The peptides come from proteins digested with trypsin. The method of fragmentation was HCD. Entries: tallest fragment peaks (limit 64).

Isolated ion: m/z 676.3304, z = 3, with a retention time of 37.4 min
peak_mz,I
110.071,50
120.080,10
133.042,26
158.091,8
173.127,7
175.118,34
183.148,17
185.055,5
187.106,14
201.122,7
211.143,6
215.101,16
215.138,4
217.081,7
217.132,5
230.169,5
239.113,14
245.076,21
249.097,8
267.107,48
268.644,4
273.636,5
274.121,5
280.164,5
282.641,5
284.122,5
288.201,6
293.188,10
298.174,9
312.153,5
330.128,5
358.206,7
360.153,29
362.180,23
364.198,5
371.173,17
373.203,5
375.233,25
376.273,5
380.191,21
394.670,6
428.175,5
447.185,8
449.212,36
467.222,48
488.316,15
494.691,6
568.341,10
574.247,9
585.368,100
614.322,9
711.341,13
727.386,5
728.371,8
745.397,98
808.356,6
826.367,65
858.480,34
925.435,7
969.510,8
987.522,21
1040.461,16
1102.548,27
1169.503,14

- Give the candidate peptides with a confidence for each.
  HEISPFDVDEIC[Carbamidomethyl]PISLR [99%]

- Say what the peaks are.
  110.071 imm. H | 120.080 imm. F | 133.042 imm. C(cam) | 158.091 y1-NH3 | 173.127 int(IS-CO) | 175.118 y1 | 183.148 int(PI-CO) | 187.106 int(DV-CO) | 201.122 int(IS) | 211.143 int(PI) | 215.101 int(DV) | 217.081 int(DE-CO) | 239.113 a2 | 245.076 int(DE) | 249.097 b2-H2O | 267.107 b2 | 273.636 b5-H2O^2+ | 274.121 int(IC[Carbamidomethyl]) | 280.164 int(ISP-H2O) | 282.641 b5^2+ | 288.201 y2 | 293.188 y5^2+ | 298.174 int(ISP) | 330.128 int(DVD) | 358.206 y3-NH3 | 360.153 int(PFD) | 362.180 b3-H2O | 364.198 y6-H2O^2+ | 371.173 int(IC[Carbamidomethyl]P) | 373.203 y6^2+ | 375.233 y3 | 380.191 b3 | 447.185 int(SPFD) | 449.212 b4-H2O | 467.222 b4 | 488.316 y4 | 568.341 y5-NH3 | 574.247 int(PFDVD) | 585.368 y5 | 711.341 b6 | 727.386 y6-H2O | 728.371 y6-NH3 | 745.397 y6 | 808.356 b7-H2O | 826.367 b7 | 858.480 y7 | 925.435 b8 | 969.510 y8-H2O | 987.522 y8 | 1040.461 b9 | 1102.548 y9 | 1169.503 b10